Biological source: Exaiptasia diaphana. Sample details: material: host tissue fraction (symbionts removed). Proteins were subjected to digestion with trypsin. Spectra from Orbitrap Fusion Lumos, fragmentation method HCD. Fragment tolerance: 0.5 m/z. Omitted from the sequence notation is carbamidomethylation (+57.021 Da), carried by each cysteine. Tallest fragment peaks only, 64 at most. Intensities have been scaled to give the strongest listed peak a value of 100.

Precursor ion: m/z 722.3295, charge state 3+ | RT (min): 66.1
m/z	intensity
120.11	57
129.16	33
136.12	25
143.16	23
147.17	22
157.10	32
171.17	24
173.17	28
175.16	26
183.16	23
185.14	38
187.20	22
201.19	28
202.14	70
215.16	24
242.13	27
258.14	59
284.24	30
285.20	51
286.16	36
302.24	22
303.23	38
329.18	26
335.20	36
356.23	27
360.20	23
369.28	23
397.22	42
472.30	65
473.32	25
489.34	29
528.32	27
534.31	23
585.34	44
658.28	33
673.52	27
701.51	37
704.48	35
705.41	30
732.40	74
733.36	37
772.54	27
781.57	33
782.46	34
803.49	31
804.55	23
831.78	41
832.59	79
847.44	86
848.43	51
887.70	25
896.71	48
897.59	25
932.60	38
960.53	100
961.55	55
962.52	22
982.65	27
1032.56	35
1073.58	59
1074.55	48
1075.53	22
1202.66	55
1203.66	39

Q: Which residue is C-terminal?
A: It is arginine (R).

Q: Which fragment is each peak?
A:
120.11: F immonium
175.16: y(1)
185.14: b(2)-NH3
202.14: b(2)
285.20: b(3)-H2O
303.23: b(3)
335.20: y(2)
356.23: b(4)-H2O
472.30: y(3)
473.32: y(3)+i
585.34: y(4)
701.51: y(11)^2
732.40: y(5)
733.36: y(5)+i
772.54: y(12)-H2O^2
781.57: y(12)^2
831.78: y(13)^2
847.44: y(6)
848.43: y(6)+i
887.70: y(14)-H2O^2
896.71: y(14)^2
960.53: y(7)
961.55: y(7)+i
982.65: y(16)^2
1073.58: y(8)
1074.55: y(8)+i
1202.66: y(9)
1203.66: y(9)+i

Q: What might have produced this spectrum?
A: SNTAETCAQELLDFLHCR (confident, 99%)

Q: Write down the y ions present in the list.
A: y1, y2, y3, y4, y5, y6, y7, y8, y9, y11, y12, y13, y14 and y16.

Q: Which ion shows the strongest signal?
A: m/z 960.53 = y(7); the last 7 residues (LDFLHCR), charge 1+.

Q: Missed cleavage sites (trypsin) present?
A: There are none.

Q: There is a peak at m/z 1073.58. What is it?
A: The signal at m/z 1073.58 corresponds to y(8), namely the last 8 residues (LLDFLHCR), charge 1+.